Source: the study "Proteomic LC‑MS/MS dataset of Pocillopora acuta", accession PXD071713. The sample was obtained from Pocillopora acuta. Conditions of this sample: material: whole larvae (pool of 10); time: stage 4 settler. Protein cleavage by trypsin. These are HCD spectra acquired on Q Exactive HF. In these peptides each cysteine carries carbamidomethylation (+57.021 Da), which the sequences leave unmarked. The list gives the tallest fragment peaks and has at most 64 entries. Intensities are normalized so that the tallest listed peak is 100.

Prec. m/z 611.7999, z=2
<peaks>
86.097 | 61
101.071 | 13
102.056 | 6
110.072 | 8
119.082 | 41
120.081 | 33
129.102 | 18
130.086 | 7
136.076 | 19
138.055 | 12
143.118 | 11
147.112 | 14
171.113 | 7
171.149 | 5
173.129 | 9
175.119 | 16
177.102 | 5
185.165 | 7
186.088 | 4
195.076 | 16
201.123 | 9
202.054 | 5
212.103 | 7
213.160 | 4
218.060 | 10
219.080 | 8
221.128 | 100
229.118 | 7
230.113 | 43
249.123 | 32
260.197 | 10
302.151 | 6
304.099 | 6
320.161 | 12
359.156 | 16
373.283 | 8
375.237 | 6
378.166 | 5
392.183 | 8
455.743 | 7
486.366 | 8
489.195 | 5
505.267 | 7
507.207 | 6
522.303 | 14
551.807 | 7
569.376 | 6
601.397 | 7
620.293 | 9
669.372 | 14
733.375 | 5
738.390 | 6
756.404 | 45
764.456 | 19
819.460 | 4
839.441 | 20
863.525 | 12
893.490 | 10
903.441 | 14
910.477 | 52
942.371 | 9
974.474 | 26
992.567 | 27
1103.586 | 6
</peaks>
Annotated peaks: 175.119 y_1, 375.237 y_3, 522.303 y_4, 669.372 y_5, 756.404 y_6, 903.441 y_7, 974.474 y_8, 249.123 b_2, 320.161 b_3, 738.390 y_6-H2O, 839.441 y_7-CH4SO, 910.477 y_8-CH4SO, 302.151 b_3-H2O, 221.128 a_2, 120.081 F immonium
Assignment: TFAM[Oxidation]SFFTVR
ID confidence: 0.99
Calculated monoisotopic mass: 1221.5852 Da | Precursor error: +0.0 ppm | Intensity explained: 41% | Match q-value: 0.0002 | Precursor neutral mass: 1221.585 Da
Likely also present: TQEVYDLLLK, 2+, precursor 611.34. Ions: 147.112 y_1, 230.113 b_2, 260.197 y_2, 359.156 b_3, 373.283 y_3, 486.366 y_4, 764.456 y_6, 863.525 y_7, 992.567 y_8